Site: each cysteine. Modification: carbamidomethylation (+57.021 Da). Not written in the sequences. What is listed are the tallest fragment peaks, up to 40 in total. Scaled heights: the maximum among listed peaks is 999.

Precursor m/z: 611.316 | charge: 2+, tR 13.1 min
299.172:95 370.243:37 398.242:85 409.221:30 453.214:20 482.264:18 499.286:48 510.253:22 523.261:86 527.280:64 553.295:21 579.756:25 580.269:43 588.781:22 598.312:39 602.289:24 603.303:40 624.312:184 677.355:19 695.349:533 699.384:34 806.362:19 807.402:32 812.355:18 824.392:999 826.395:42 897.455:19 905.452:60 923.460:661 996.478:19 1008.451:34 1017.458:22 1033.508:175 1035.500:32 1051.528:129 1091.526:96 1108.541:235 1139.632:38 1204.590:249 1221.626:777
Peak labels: 824.392 y7+; 1221.626 prec+; 923.460 y8+; 695.349 y6+; 1108.541 y10+; 624.312 y5+; 1033.508 y9-H2O+; 1051.528 y9+; 299.172 b3+; 523.261 y4+; 398.242 b4+; 527.280 b5+; 905.452 y8-H2O+; 499.286 a5+; 370.243 a4+; 409.221 y3+; 510.253 b5-NH3+
Likeliest peptide: LGQVEATNYAR, probability 0.99
Modified residues: none; Matched intensity: 82%; Cleavages seen: 8 of 10; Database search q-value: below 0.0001; Residues the ladder does not order: Y9-R11

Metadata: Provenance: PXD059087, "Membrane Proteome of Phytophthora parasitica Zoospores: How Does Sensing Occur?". Source species: Phytophthora nicotianae. The sample: material: zoospore flagella membrane fraction; time: zoospore stage; medium: V8 liquid medium, then 2% water agar for 7 days, zoospores released in water; extract: membrane-enriched (Mem-PER), SDS-PAGE gel band in-gel tryptic digest. The enzyme used for digestion was trypsin. Spectra from timsTOF Pro.